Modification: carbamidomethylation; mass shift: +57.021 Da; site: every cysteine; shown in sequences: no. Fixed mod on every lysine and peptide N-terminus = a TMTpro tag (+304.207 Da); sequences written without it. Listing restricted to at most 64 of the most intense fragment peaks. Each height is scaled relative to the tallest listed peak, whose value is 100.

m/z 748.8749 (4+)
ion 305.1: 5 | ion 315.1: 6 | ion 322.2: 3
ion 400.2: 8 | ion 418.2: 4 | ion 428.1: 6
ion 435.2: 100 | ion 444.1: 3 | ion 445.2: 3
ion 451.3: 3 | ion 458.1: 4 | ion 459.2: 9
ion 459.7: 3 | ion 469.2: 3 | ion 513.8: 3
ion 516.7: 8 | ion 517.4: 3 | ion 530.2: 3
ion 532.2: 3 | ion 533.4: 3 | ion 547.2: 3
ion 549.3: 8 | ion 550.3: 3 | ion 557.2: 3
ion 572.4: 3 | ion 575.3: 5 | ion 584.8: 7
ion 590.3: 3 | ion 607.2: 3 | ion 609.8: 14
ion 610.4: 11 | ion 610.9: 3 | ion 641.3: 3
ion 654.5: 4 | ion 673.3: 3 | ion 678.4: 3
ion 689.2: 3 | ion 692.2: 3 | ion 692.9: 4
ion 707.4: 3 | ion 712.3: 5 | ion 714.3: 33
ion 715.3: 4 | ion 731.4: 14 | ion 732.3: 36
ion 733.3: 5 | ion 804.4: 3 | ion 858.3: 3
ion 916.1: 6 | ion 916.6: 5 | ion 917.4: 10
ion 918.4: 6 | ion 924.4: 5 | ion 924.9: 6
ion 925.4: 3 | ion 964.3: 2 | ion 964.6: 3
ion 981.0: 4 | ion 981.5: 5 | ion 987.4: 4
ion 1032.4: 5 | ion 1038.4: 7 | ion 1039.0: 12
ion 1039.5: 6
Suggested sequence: RPDFVLWPENSSDIDPFTNPDAR, 0.90
Modified residues: only the fixed ones; Theoretical neutral mass: 2991.4687 Da; Error: +0.6 ppm; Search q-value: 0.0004; Neutral mass: 2991.470 Da; Residues whose order the peaks leave open: R1-W7, P8-D15, P16-T18, P20-R23
Ions assigned: 458.1 = y(4), 459.2 = y(8) 2+, 572.4 = y(5), 609.8 = b(7) 2+, 917.4 = y(8), 918.4 = y(8) isotope, 1039.0 = b(15) 2+

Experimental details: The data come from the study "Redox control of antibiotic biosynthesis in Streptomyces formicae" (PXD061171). Species of origin: Streptomyces formicae. Experimental condition: material: whole-cell biomass; medium: SFM agar; time: 5 days growth. The digestion used trypsin. Fragmentation by CID; spectra measured on Orbitrap Eclipse. Fragment tolerance: 0.5 m/z.